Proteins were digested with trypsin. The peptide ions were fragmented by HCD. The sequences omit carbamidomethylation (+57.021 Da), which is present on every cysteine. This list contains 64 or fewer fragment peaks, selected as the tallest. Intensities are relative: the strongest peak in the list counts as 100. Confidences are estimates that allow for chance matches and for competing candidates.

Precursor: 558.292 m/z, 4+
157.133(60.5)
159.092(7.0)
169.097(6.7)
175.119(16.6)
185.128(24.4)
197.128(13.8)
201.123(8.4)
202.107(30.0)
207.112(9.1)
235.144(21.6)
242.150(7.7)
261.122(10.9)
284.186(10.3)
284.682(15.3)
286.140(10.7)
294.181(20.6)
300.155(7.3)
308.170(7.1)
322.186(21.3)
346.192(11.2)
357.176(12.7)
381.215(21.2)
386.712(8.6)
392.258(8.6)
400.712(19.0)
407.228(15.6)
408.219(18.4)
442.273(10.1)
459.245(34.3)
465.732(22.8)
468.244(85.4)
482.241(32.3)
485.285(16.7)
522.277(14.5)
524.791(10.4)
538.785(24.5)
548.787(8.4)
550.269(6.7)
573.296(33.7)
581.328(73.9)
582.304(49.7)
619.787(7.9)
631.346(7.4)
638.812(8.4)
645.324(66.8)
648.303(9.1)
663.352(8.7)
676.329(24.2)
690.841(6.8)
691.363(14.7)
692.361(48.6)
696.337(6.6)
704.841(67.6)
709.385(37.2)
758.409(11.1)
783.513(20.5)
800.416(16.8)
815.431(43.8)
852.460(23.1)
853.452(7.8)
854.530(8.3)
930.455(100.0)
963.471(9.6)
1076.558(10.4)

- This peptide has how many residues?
  20 amino acid residues.

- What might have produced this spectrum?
  LGHNQLHYLSMGGLQISSFK - almost certain, 99%

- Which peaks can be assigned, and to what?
  int. LS (201.123) | int. QL (242.150) | y(2) (294.181) | b(3) (308.170) | y(6)-18^2 (346.192) | y(3) (381.215) | b(7)^2 (400.712) | y(4) (468.244) | b(8)^2 (482.241) | a(5) (522.277) | b(9)^2 (538.785) | b(5) (550.269) | b(10)-18^2 (573.296) | y(5) (581.328) | b(10)^2 (582.304) | b(11)-18^2 (638.812) | b(6) (663.352) | b(12)^2 (676.329) | y(6)-17 (692.361) | b(13)-17^2 (696.337) | b(13)^2 (704.841) | y(6) (709.385) | b(7) (800.416) | b(8) (963.471) | b(9) (1076.558)

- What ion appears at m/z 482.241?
  m/z 482.241 is due to b(8)^2, that is, the first 8 residues (LGHNQLHY), charge 2+.

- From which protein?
  Galectin-2 (Lgals2, Q9CQW5), residues 109 to 128.

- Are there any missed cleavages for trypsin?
  Zero.

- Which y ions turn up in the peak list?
  y2, y3, y4, y5 and y6.